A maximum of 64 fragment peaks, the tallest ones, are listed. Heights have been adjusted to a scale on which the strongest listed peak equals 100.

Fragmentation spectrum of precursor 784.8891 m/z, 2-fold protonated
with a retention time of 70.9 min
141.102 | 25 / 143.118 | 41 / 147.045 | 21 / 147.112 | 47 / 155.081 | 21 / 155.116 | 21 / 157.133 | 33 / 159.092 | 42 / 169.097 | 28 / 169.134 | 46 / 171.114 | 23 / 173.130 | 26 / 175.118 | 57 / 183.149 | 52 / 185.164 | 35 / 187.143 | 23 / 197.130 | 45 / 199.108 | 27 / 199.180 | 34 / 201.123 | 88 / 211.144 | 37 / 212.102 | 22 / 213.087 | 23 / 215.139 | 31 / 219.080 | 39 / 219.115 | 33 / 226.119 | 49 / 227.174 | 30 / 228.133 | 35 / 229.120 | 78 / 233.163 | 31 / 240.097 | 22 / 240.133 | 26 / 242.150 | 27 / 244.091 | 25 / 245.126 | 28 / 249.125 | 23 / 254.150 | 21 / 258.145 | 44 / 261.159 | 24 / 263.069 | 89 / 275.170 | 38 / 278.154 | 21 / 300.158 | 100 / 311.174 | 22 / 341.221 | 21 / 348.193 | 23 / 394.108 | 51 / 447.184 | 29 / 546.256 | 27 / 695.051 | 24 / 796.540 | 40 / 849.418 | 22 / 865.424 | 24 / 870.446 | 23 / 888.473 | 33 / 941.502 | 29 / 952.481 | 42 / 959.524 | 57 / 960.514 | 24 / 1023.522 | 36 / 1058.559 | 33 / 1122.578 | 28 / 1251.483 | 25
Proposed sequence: DLAM[Oxidation]VASDMM[Oxidation]VLLK (45%); alternatively DLAM[Oxidation]VASDM[Oxidation]MVLLK (40%)
The doubt is over which residue is modified.
Protein match: Retinoid-inducible serine carboxypeptidase (SCPEP1, Q9HB40)
Protein's organism: Homo sapiens
Peak annotations (top candidate):
| m/z | ion |
|---|---|
| 147.112 | y1 |
| 952.481 | y8 |
| 1023.522 | y9 |
| 1122.578 | y10 |
| 229.120 | b2 |
| 300.158 | b3 |
| 447.184 | b4 |
| 546.256 | b5 |
| 959.524 | y9-CH4SO |
| 201.123 | a2 |
| 240.133 | internal-VAS-H2O |
| 258.145 | internal-VAS |
| 394.108 | internal-DMM[Oxidation] |

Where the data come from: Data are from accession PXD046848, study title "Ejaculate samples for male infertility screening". Sample from Homo sapiens. Sample details: material: whole ejaculate; clinical group: healthy normozoospermic fertile. The digesting enzyme was trypsin. Acquisition instrument: Q Exactive HF.